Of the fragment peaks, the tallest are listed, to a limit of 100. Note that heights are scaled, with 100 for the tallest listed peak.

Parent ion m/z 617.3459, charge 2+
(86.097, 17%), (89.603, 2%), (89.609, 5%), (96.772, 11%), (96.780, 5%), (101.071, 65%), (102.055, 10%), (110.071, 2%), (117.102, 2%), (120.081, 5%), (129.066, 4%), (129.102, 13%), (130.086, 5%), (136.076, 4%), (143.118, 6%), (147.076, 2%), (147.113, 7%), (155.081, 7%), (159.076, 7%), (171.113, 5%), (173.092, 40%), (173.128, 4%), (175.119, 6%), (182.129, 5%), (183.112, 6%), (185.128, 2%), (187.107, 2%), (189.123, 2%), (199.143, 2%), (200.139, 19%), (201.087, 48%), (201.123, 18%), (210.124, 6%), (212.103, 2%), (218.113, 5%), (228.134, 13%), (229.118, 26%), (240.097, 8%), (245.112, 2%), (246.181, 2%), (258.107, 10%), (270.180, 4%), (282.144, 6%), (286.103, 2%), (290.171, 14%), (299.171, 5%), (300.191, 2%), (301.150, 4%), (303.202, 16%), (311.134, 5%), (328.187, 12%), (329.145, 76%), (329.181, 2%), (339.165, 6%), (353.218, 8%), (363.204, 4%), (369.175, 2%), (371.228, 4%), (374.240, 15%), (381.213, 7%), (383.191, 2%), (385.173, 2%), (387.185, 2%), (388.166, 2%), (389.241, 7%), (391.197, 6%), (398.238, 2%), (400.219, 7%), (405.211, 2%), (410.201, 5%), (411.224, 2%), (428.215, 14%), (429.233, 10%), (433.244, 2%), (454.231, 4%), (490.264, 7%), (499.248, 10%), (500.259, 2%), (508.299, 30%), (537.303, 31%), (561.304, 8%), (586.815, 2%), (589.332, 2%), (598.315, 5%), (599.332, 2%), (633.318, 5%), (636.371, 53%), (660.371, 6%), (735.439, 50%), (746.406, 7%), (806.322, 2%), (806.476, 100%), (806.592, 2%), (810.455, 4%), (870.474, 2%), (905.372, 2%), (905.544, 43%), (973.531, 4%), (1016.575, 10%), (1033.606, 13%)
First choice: AEQVAVVYAGVK (99%)
Mods: none
Monoisotopic mass: 1232.6765 Da
Error: +0.6 ppm
Intensity explained: 69%
Backbone bonds with an ion: 10 of 11
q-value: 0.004
Order not fixed by the main ion series: A1-E2
Interpreted peaks: y8 806.476, b3 329.145, imm Q 101.071, y6 636.371, y7 735.439, b2 201.087, y9 905.544, a2 173.092, y5 537.303, internal QV-CO 200.139, y3 303.202, y4 374.240, b4 428.215, internal QV 228.134, y10 1033.606, y1-H2O 129.102, imm E 102.055, y10-NH3 1016.575, b5 499.248, internal EQ 258.107, internal EQ-H2O 240.097, a4 400.219, y1 147.113, internal VA-CO 143.118, internal VYAG 391.197, b4-H2O 410.201, internal QVA 299.171, b3-H2O 311.134, y1-NH3 130.086, internal VA 171.113, b6 598.315, a3 301.150, imm Y 136.076, internal VAV 270.180, internal AG 129.066, internal AVVY 433.244, y2 246.181, internal QVAV 398.238, internal VV 199.143

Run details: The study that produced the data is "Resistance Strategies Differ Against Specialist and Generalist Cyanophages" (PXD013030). Recorded for this sample: organism: Synechococcus; treatment: cyanophage infection. Proteins were proteolysed with trypsin. Fragmentation: HCD; instrument: Q Exactive.